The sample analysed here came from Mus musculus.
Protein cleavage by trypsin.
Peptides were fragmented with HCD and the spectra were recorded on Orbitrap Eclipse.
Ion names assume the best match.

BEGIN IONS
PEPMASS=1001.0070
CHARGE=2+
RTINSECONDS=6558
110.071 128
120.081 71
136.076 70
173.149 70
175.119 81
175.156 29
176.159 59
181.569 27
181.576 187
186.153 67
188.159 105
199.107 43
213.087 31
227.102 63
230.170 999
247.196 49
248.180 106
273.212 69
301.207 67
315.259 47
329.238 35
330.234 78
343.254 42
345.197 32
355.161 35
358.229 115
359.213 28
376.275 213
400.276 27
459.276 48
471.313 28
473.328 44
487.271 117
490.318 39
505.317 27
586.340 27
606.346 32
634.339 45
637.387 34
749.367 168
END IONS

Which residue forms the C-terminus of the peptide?
Lysine (K)

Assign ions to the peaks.
y(1) +K[TMT6plex] = 376.275; y(2) +N = 490.318; y(3) +F = 637.387; b(1) +[TMT6plex]-Q = 358.229; b(2) +E = 487.271; b(3) +F = 634.339; b(4) +D = 749.367; a(1) = 330.234; a(2) = 459.276; a(3) = 606.346; PEQ internal = 355.161; Imm-F = 120.081; whole tag = 230.170

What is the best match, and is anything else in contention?
[TMT6plex]-QEFDPEQFNFNK[TMT6plex] (almost certain)

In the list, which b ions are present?
b1, b2, b3 and b4.

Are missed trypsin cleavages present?
There are none.

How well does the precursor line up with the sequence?
Calculated m/z: 1001.0095; error: -2.5 ppm.